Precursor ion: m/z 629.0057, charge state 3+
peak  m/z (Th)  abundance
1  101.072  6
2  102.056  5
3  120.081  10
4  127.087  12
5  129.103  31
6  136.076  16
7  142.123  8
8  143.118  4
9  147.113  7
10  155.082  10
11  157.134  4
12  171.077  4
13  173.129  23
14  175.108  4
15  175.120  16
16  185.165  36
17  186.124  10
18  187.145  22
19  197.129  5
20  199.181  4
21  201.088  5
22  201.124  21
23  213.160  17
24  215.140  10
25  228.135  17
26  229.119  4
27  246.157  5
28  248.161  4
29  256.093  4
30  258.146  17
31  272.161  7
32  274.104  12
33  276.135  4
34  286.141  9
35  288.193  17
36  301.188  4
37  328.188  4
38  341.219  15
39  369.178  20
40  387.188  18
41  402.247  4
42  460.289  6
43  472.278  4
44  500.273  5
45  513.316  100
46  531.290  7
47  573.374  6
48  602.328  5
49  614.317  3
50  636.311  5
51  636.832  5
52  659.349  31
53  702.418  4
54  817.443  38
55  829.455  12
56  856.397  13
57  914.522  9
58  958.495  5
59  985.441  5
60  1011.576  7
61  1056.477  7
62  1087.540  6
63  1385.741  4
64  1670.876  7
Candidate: ITD[Carbamidomethyl]IIGKEEGLGAENLR 0.80 or [Carbamidomethyl]-ITDIIGKEEGLGAENLR 0.05
Measured neutral mass: 1883.995 Da
Identified fragments, taking the likeliest candidate:
y6	659.35
a2	187.15
b3-H2O	369.18
b3	387.19
internal GLG	228.14
y1	175.12
y8	829.46
b2	215.14
y4	531.29
y15	1670.88
y10	1087.54
y5	602.33
imm(E)	102.06
b2-H2O	197.13
b4	500.27
y9	958.50
y12++	636.83
y13	1385.74
a4	472.28
y3	402.25

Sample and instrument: The sample was sourced from Mus musculus. The digest was prepared with trypsin. Instrument for these spectra: Q Exactive HF. Peaks come from MaxQuant's processed lists, in which most multiply charged fragments are given as 1+.